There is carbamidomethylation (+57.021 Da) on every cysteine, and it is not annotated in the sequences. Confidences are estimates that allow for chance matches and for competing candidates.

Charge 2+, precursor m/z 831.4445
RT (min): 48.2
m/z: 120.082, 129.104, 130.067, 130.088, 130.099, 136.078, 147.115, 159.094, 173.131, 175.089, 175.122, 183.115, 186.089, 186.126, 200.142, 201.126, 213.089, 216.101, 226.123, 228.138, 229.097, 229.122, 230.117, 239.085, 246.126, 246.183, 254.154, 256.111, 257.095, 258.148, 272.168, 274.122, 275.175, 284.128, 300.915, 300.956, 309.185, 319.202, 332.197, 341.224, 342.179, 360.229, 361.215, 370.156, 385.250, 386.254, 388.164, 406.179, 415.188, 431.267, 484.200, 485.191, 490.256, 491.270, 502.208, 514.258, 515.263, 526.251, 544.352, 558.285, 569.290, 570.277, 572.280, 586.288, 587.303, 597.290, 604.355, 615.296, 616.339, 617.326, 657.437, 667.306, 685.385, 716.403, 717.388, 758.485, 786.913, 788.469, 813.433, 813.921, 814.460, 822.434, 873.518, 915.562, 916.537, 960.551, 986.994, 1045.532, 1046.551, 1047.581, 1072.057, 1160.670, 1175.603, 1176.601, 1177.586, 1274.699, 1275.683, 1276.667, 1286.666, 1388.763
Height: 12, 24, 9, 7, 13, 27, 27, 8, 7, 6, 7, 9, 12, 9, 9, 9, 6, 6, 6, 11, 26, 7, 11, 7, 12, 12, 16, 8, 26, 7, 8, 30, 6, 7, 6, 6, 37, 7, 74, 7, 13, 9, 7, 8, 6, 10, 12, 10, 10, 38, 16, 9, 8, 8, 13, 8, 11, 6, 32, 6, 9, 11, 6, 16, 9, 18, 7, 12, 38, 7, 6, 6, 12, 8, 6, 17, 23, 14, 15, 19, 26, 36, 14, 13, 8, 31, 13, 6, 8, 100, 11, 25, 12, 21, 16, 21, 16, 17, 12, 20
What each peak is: {"147.115": "y1 +K", "275.175": "y2 +Q", "332.197": "y3 +G", "431.267": "y4 +V", "544.352": "y5 +L", "657.437": "y6 +I", "758.485": "y7 +T", "873.518": "y8 +D", "960.551": "y9 +S", "1047.581": "y10 +S", "1160.670": "y11 +L", "1274.699": "y12 +N", "1388.763": "y13 +N", "274.122": "b2 +AW[+15.9949]", "388.164": "b3 +N", "502.208": "b4 +N", "615.296": "b5 +L", "129.104": "y1-H2O", "130.088": "y1-NH3", "258.148": "y2-NH3", "786.913": "y14-H2O^2", "256.111": "b2-H2O", "370.156": "b3-H2O", "484.200": "b4-H2O", "485.191": "b4-NH3", "597.290": "b5-H2O", "246.126": "a2", "587.303": "a5", "822.434": "precursor-H2O^2", "173.131": "internal LS-CO", "183.115": "internal LS-H2O", "186.089": "internal GQ", "200.142": "internal NL-CO", "201.126": "internal LS", "228.138": "internal NL", "229.097": "internal NN", "342.179": "internal NNL", "159.094": "Imm-W"}
ID: AW[+15.9949]NNLSSDTILVGQK
Confidence: 75%

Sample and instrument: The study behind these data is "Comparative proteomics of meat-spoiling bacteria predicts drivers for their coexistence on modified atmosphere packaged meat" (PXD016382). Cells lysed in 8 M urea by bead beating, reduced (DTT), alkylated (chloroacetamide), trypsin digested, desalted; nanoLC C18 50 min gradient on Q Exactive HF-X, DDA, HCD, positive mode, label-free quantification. The sample: material: bacterial cells; medium: meat simulation medium; time: exponential growth phase. The protein sample was treated with trypsin for digestion. Instrument used: Q Exactive HF-X. Fragmentation used: HCD.